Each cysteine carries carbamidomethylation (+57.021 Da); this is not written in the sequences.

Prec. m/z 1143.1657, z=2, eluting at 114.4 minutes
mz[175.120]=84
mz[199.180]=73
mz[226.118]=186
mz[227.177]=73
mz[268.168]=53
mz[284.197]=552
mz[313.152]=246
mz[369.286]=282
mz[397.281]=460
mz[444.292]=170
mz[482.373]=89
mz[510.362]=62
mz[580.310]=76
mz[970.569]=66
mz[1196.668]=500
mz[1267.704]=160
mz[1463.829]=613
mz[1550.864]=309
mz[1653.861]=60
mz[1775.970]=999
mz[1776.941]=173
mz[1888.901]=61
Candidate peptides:
1) ILGLLPQSPVAPEGIAVADLVGR - 0.99
Theoretical neutral mass: 2284.3155 Da
Matched intensity: 95%
Bond coverage: 11 of 22
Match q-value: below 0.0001
Neutral mass: 2284.317 Da
Stretches of unproven order: P6-Q7, P9-V10, P12-E13, G14-D19, L20-G22
Fragment matches: 1775.97 = y18, 1463.83 = y15, 284.20 = b3, 1196.67 = y12, 397.28 = b4, 1550.86 = y16, 369.29 = a4, 313.15 = int PQS, 226.12 = int PQ, 444.29 = y4, 1267.70 = y13, 482.37 = a5, 175.12 = y1, 580.31 = int PQSPVA, 227.18 = b2, 199.18 = a2, 970.57 = y10, 510.36 = b5, 268.17 = int PVA

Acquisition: Sample origin: Microbacterium sp. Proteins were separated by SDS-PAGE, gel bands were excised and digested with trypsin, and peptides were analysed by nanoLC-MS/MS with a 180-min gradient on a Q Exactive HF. Sample conditions: strain: HG3. Enzyme used for proteolysis: trypsin. Instrument | Q Exactive HF.